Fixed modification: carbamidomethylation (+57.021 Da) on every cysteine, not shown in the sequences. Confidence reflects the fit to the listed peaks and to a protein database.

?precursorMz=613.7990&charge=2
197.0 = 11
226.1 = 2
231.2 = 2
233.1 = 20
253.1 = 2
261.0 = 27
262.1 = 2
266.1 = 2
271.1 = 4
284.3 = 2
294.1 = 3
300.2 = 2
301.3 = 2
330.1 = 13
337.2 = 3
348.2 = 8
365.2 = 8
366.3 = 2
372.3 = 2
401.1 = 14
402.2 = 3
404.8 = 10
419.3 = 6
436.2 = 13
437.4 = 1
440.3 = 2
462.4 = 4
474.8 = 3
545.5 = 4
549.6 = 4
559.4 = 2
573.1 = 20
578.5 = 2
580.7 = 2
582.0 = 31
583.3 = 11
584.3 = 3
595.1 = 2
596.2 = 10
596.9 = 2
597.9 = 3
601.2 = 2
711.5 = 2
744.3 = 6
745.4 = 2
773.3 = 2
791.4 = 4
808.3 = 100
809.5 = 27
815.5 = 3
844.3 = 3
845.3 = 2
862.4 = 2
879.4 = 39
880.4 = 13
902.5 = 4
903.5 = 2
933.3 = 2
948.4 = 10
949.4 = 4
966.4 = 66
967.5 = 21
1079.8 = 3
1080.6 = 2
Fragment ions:
294.1 y2
365.2 y3
436.2 y4
583.3 y5
808.3 y7
404.8 y7++
879.4 y8
966.4 y9
261.0 b2
348.2 b3
948.4 y9-H2O
330.1 b3-H2O
401.1 b4-H2O
773.3 b7-H2O
844.3 b8-H2O
233.1 a2
366.3 y3 isotope
402.2 b4-H2O isotope
437.4 y4 isotope
584.3 y5 isotope
809.5 y7 isotope
880.4 y8 isotope
967.5 y9 isotope
Peptide candidates: {"M(ox)LSAPQFAAM(ox)K": 0.99}
Modifications: oxidation on M1 and oxidation on M10
Chemical formula: C53H87N13O16S2
Bonds covered: 7 of 10
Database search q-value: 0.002

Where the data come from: The origin of the sample is Saccharomyces cerevisiae. The study screens for S-nitrosylated proteins in baker's yeast. Yeast extract was treated with S-nitrosoglutathione to induce S-nitrosylation, and modified proteins were captured by the biotin switch method with avidin pull-down before identification by LC-MS. The sample: material: cell extract; extract: biotin switch avidin pull-down, SDS-PAGE, trypsin digest. Peptides were generated by digestion with trypsin. The peptide ions were fragmented by CID; the mass spectrometer was LTQ Orbitrap XL. Expect fragment mass errors of up to 0.5 m/z.